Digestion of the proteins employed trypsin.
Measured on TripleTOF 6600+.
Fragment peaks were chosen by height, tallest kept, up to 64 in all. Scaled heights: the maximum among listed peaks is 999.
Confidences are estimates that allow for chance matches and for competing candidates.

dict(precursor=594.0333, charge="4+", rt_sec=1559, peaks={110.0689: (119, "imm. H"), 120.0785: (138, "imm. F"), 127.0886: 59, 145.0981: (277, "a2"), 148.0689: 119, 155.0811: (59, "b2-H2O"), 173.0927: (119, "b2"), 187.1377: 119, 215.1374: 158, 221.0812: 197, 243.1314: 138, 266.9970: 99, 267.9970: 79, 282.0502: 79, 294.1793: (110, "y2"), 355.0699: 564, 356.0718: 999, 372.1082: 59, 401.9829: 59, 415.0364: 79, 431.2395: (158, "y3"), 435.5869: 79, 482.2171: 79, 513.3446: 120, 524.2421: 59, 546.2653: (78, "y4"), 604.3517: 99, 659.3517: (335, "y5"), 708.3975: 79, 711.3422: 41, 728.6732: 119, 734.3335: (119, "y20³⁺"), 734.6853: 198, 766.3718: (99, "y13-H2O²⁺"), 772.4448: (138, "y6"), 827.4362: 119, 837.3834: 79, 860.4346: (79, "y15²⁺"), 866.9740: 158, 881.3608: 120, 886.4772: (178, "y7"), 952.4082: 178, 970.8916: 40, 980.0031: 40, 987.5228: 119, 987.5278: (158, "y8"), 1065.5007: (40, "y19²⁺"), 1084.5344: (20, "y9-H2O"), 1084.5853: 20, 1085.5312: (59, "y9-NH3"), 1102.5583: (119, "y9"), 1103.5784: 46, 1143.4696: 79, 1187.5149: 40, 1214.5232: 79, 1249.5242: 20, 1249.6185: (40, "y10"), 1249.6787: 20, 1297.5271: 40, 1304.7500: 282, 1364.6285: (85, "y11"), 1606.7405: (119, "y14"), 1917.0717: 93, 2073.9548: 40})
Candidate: ATAGDTHLGGQDFDTNLLDHFK
Estimated probability: 99%
Error: +0.3 ppm; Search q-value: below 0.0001; Precursor neutral mass: 2372.104 Da